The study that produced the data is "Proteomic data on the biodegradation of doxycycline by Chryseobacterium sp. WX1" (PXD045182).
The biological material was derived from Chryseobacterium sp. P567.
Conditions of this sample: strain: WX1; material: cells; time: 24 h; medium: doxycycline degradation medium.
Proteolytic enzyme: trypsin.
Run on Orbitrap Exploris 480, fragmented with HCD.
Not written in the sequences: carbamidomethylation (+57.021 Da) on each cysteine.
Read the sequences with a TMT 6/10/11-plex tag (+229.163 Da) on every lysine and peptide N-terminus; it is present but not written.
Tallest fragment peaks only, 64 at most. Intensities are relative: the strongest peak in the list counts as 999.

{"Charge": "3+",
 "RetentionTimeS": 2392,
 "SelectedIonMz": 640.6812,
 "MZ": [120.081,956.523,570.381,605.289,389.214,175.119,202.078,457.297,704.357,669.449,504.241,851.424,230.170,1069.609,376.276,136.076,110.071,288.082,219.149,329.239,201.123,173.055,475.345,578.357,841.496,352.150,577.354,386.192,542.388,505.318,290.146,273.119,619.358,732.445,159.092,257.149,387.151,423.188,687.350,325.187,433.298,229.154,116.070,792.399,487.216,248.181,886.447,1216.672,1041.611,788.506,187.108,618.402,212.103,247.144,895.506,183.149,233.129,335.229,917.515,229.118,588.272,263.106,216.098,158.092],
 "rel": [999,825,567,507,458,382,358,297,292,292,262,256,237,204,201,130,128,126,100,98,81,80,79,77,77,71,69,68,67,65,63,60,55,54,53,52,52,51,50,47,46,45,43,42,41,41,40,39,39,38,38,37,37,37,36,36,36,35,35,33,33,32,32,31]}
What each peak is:
  175.119 y(1)
  290.146 y(2)
  389.214 y(3)
  504.241 y(4)
  605.289 y(5)
  704.357 y(6)
  851.424 y(7)
  329.239 b(1)
  457.297 b(2)
  570.381 b(3)
  669.449 b(4)
  841.496 b(6)
  956.523 b(7)
  1069.609 b(8)
  1216.672 b(9)
  158.092 y(1)-NH3
  273.119 y(2)-NH3
  487.216 y(4)-NH3
  542.388 a(3)
  1041.611 a(8)
  173.055 internal-GD
  201.123 internal-VT
  219.149 internal-FV-CO
  229.118 internal-DL
  247.144 internal-FV
  288.082 internal-GDD
  387.151 internal-VGDD
  120.081 immonium F
  230.170 tag ion
Peptide candidates:
* VQLVGDDLFVTN(deam)VDR (confidence 0.99)
Modifications: deamidation on N12
Monoisotopic mass: 1919.0203 Da
Share of listed intensity explained: 74%
Source protein: Enolase (eno, A0AAD0YXQ1)
Position in protein: 310-324
Residues whose order the peaks leave open: G5-D6